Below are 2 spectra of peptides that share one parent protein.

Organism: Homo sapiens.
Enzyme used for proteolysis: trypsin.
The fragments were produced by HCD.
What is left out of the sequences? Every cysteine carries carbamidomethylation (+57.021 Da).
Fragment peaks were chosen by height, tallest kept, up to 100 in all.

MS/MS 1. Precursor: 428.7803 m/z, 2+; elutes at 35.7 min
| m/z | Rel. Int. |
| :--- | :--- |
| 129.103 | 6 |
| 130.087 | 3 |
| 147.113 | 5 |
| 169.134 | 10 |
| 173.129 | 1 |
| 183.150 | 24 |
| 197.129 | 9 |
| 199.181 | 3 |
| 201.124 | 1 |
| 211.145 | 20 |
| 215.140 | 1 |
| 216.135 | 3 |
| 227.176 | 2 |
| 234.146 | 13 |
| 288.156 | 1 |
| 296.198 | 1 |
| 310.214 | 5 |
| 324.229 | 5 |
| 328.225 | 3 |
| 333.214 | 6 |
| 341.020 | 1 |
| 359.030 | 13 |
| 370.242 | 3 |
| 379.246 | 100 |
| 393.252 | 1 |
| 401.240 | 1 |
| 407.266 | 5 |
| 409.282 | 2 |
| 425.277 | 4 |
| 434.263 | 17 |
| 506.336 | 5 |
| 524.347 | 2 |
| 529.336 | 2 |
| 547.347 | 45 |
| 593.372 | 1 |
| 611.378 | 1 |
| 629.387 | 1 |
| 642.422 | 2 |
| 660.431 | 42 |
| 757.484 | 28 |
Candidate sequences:
1. VPLITVSK (0.99)
Assigned peaks:
129.10 → y_1-H2O
130.09 → y_1-NH3
147.11 → y_1
169.13 → a_2
173.13 → int. TV-CO
183.15 → int. PL-CO
197.13 → b_2
199.18 → int. LI-CO
201.12 → int. TV
211.15 → int. PL
215.14 → int. IT
216.14 → y_2-H2O
227.18 → int. LI
234.15 → y_2
288.16 → int. TVS
310.21 → b_3
324.23 → int. PLI
328.23 → int. LIT
333.21 → y_3
370.24 → y_7-H2O^2+
379.25 → y_7^2+
401.24 → int. ITVS
425.28 → int. PLIT
434.26 → y_4
506.34 → b_5-H2O
524.35 → b_5
529.34 → y_5-H2O
547.35 → y_5
611.38 → int. PLITVS
642.42 → y_6-H2O
660.43 → y_6
757.48 → y_7

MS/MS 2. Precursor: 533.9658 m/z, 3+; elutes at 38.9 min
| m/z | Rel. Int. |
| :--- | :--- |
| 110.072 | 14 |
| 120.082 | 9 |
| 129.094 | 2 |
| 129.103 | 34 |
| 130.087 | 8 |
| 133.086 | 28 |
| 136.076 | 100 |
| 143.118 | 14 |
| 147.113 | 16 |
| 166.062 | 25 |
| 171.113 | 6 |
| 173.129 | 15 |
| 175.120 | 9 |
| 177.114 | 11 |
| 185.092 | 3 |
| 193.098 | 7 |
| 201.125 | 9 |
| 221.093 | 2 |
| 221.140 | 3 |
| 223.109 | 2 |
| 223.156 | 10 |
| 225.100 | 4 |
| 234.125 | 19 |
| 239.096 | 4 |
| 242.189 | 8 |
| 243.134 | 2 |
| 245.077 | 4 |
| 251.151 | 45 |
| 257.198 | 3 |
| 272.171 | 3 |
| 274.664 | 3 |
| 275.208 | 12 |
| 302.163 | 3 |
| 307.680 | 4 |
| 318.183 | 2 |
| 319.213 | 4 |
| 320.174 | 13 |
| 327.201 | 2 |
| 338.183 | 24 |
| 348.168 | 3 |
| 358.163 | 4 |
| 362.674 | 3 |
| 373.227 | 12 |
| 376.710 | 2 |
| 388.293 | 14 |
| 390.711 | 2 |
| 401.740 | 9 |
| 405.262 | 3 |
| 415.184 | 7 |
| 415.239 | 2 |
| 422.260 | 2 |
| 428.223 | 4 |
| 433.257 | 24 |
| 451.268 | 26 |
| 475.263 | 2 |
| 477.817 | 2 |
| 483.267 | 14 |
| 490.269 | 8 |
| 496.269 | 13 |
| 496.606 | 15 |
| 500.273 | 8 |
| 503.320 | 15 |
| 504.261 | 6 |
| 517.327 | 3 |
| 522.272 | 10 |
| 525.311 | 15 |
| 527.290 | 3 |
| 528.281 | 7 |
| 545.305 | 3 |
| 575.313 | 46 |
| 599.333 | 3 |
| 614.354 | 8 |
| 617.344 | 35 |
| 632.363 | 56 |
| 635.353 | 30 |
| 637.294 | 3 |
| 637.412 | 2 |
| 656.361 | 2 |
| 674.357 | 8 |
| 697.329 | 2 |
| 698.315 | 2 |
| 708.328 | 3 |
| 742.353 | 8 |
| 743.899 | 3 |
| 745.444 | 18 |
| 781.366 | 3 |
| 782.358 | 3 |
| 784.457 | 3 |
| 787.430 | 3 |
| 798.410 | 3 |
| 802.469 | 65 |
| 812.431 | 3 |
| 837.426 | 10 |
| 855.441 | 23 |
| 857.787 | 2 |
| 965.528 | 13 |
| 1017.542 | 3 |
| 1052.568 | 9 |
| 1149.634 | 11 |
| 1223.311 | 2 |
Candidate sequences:
1. IHSLPSYGLEN[Deamidated]LKK (0.99)
Assigned peaks:
110.07 → immonium H
129.10 → y_1-H2O
130.09 → y_1-NH3
136.08 → immonium Y
143.12 → int. GL-CO
147.11 → y_1
171.11 → int. GL
173.13 → int. SL-CO
185.09 → int. PS
193.10 → int. YG-CO
201.13 → int. SL
221.09 → int. YG
223.16 → a_2
225.10 → int. HS
242.19 → int. LK
243.13 → int. LE
245.08 → int. EN[Deamidated]
251.15 → b_2
257.20 → y_2-H2O
274.66 → b_5^2+
275.21 → y_2
307.68 → y_5-H2O^2+
318.18 → b_6^2+
320.17 → b_3-H2O
338.18 → b_3
358.16 → int. LEN[Deamidated]
373.23 → y_6^2+
388.29 → y_3
390.71 → b_7-H2O^2+
401.74 → y_7^2+
415.18 → int. GLEN[Deamidated]
428.22 → b_8^2+
433.26 → b_4-H2O
451.27 → b_4
483.27 → y_8^2+
496.27 → y_13^3+
496.61 → y_13^3+ isotope
503.32 → y_4
575.31 → y_10^2+
614.35 → y_5-H2O
617.34 → b_6-H2O
632.36 → y_5
635.35 → b_6
743.90 → y_13^2+
745.44 → y_6
784.46 → y_7-H2O
798.41 → b_7
802.47 → y_7
837.43 → b_8-H2O
855.44 → b_8
965.53 → y_8
1052.57 → y_9

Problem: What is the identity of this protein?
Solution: Follicle-stimulating hormone receptor (FSHR, P23945).

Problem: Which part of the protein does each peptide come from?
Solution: IHSLPSYGLENLKK (230-243), VPLITVSK (599-606).

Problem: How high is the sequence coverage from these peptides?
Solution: 3% (22 of 695 residues).